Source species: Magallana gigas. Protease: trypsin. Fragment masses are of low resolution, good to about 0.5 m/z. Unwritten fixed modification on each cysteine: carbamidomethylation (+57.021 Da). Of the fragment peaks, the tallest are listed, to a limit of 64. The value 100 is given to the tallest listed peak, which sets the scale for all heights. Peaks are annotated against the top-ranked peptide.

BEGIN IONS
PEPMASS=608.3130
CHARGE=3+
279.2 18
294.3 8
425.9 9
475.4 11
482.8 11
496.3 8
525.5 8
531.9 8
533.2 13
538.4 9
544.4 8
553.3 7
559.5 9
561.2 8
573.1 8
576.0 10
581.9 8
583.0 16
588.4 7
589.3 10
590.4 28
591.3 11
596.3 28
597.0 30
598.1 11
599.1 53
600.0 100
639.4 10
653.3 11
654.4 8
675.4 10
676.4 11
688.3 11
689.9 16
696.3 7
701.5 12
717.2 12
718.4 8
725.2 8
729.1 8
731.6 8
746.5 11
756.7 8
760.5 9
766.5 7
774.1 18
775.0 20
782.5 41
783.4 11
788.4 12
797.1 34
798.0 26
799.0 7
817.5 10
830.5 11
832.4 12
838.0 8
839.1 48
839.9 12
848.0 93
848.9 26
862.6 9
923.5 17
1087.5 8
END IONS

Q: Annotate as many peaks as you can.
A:
y5 688.3
y6 +E 817.5
y7^2 +F 482.8
y8^2 +T 533.2
y9^2 +V 583.0
y13^2 782.5
y14^2 +M 848.0
b5 544.4
b12^2 701.5
b13^2 +F 775.0
b14^2 +K 839.1

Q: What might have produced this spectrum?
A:
1. KMGNIDVTFEEHFKK (0.90)

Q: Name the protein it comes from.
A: EF-hand domain-containing protein (A0A8W8MDN1), residues 39 to 53.

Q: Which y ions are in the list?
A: y5, y6, y7, y8, y9, y13 and y14.

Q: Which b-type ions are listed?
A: b5, b12, b13 and b14.

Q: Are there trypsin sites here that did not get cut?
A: The number of missed sites is 2: after K1 and K14.